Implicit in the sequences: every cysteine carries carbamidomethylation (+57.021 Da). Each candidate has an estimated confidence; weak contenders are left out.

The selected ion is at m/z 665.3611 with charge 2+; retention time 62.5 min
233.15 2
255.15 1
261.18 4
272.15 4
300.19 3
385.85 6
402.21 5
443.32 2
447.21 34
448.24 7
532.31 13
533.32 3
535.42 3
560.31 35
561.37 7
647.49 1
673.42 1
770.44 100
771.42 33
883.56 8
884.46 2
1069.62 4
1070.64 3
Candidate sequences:
1. IFWIPPTWNR, 0.90
Mods: none
Elemental formula: C67H92N16O13
Precursor mass error: +3.5 ppm
Bond coverage: 4 of 9
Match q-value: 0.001
Source protein: Uncharacterized protein (Tb10.70.4220, Q38BS2)
Precursor neutral mass: 1328.708 Da
Fragment annotation:
233.15 → a2
261.18 → b2
272.15 → y2-NH3
385.85 → y6^2
447.21 → b3
448.24 → b3 iso1
532.31 → a4
535.42 → y8^2
560.31 → b4
561.37 → b4 iso1
673.42 → y5
770.44 → y6
771.42 → y6 iso1
883.56 → y7
884.46 → y7 iso1
1069.62 → y8
1070.64 → y8 iso1

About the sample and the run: The material is from Trypanosoma brucei brucei TREU927. Sample details: strain: TREU927; material: affinity-purified mitoribosomal small subunit assembly intermediate. Protease: trypsin. Spectra were acquired on LTQ Orbitrap Elite. Fragment m/z values are accurate only to about 0.5.